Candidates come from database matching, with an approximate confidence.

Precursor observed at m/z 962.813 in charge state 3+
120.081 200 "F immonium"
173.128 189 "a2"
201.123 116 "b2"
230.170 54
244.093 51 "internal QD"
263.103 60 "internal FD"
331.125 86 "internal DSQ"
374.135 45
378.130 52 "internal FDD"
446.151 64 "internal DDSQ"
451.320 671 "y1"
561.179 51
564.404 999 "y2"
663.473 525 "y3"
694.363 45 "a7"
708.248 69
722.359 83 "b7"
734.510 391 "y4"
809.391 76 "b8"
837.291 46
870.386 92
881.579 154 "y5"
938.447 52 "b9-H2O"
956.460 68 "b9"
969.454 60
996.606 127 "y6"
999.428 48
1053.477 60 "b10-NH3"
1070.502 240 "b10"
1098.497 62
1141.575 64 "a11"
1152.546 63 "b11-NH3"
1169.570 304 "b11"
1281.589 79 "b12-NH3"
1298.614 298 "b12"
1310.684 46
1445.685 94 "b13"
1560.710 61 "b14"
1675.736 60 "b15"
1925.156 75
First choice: SIVNNGHSFNVEFDDSQDFAVLK[+304.2071]
Confidence: 0.99
Modified residues: a TMTpro tag on K23; Intensity explained: 89%; Taxon: Rattus norvegicus

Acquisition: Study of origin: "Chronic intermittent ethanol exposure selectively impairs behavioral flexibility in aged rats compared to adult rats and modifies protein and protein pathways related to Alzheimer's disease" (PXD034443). The sample analysed here came from Rattus norvegicus. Conditions of this sample: material: hippocampus; time: young adult (8 weeks old at start); tmt mix: ethanol gavage and water gavage rats; fraction: 16. Peptides were generated by digestion with trypsin. Instrument for these spectra: Q Exactive HF.